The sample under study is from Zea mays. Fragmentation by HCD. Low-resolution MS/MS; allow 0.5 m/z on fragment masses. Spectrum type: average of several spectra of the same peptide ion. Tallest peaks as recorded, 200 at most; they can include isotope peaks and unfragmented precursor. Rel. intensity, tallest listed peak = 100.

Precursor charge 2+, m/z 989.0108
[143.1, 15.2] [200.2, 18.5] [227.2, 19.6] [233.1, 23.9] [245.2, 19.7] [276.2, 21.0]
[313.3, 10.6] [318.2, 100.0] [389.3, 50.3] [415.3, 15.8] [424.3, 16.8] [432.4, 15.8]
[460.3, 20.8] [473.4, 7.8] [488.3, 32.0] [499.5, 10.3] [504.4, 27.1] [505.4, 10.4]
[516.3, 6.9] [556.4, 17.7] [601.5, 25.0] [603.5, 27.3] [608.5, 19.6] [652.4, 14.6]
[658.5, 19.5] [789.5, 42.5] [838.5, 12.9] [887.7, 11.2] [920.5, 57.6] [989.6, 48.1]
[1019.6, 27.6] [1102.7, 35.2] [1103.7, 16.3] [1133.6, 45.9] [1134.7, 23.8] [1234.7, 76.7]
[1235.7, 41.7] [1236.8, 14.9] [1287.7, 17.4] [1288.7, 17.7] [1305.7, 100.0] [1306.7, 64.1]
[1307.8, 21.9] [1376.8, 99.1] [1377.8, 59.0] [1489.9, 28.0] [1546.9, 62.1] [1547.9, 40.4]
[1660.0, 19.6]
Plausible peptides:
1. AVM(ox)IGLAATNVMGEVDITR [firm]
Modifications: oxidation on M3; Intensity explained: 74%; Bonds covered: 14 of 18; Stretches of unproven order: A1-M3, G13-E14, T18-R19
Peak assignments: [(276.2, "y2"), (389.3, "y3"), (504.4, "y4"), (603.5, "y5"), (789.5, "y7"), (920.5, "y8"), (1019.6, "y9"), (1133.6, "y10"), (1234.7, "y11"), (1305.7, "y12"), (1376.8, "y13"), (1489.9, "y14"), (1546.9, "y15"), (1660.0, "y16"), (318.2, "b3"), (488.3, "b5"), (601.5, "b6"), (1287.7, "y12-H2O"), (1288.7, "y12-NH3"), (143.1, "a2"), (460.3, "a5"), (505.4, "y4 iso1"), (1134.7, "y10 iso1"), (1235.7, "y11 iso1"), (1306.7, "y12 iso1"), (1377.8, "y13 iso1"), (1547.9, "y15 iso1")]